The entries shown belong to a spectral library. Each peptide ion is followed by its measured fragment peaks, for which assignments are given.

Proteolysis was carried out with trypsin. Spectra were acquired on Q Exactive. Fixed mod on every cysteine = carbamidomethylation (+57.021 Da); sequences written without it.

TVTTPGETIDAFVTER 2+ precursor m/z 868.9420
	102.055 | 14 = imm. E
	110.072 | 9
	112.034 | 6
	120.081 | 93 = imm. F
	129.102 | 13
	130.087 | 5
	133.044 | 19
	155.082 | 5
	165.103 | 17
	171.113 | 5
	173.129 | 43 = a2
	175.119 | 34 = y1
	185.093 | 20
	201.124 | 31 = b2
	209.103 | 9
	215.139 | 14
	229.119 | 5
	231.113 | 4
	243.135 | 15
	277.117 | 4
	280.111 | 12
	284.125 | 7 = int(PGE)
	284.160 | 18 = b3-H2O
	302.171 | 7 = b3
	308.106 | 13
	313.186 | 5
	356.193 | 15
	372.176 | 11
	373.220 | 47
	385.211 | 11 = b4-H2O
	470.236 | 7
	487.264 | 64
	597.766 | 10
	598.288 | 7
	615.322 | 60
	637.294 | 5
	651.345 | 15 = y5
	679.337 | 21
	722.384 | 29 = y6
	728.407 | 62
	750.369 | 21
	766.327 | 4
	823.354 | 6
	837.404 | 17 = y7
	875.471 | 64
	879.420 | 17
	950.492 | 8 = y8
	952.406 | 5
	1008.461 | 11
	1035.503 | 78
	1051.519 | 9
	1081.436 | 6
	1137.490 | 17
	1181.516 | 6
	1182.573 | 59
	1194.528 | 71
	1237.593 | 17 = y11
	1265.601 | 5
	1293.588 | 44
	1311.596 | 25
	1334.662 | 100 = y12
	1335.645 | 62
	1422.614 | 21
	1536.735 | 6 = y14
Estimated confidence: very strong